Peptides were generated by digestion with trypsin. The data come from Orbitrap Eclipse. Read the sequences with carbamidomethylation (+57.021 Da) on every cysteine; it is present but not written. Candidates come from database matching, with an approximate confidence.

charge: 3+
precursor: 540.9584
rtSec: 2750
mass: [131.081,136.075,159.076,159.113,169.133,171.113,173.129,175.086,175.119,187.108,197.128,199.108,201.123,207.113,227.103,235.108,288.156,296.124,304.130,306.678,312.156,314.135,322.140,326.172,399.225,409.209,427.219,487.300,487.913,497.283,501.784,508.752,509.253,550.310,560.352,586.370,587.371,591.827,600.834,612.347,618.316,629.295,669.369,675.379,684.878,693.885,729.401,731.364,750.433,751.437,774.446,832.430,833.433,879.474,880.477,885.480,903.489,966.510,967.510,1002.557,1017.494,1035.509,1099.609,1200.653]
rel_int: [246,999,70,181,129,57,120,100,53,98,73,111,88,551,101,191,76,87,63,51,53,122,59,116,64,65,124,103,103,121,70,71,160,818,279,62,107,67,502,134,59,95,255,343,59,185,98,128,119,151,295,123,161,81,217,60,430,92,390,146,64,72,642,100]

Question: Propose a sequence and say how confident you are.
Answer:
#1 YASVTPVEVDGSIRK (confidence 99%)

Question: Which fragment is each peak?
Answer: AS-28 internal at 131.081 | Imm-Y at 136.075 | AS internal at 159.076 | SV-28 internal at 159.113 | PV-28 internal at 169.133 | TP-28 internal at 171.113 | VT-28 internal at 173.129 | SV internal at 187.108 | PV internal at 197.128 | TP internal at 199.108 | VT internal at 201.123 | a2 at 207.113 | b2 at 235.108 | SVT internal at 288.156 | b3-18 at 304.130 | b3 at 322.140 | PVE internal at 326.172 | TPVE internal at 427.219 | y9^2 at 501.784 | y10^2 at 550.310 | y5 at 560.352 | y11-18^2 at 591.827 | y11^2 at 600.834 | y6 at 675.379 | y13-18^2 at 684.878 | y13^2 at 693.885 | y14^2 at 729.401 | y7 at 774.446 | y8-18 at 885.480 | y8 at 903.489 | y9 at 1002.557 | y10 at 1099.609 | y11 at 1200.653

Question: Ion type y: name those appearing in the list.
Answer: y5, y6, y7, y8, y9, y10, y11, y13 and y14.

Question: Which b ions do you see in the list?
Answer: b2 and b3.

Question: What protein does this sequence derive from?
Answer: Rhodanese domain-containing protein (KIW84_052980, A0A9D4WRC5, Pisum sativum), residues 380 to 394.

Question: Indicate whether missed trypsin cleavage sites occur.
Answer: The peptide has 1, after R14.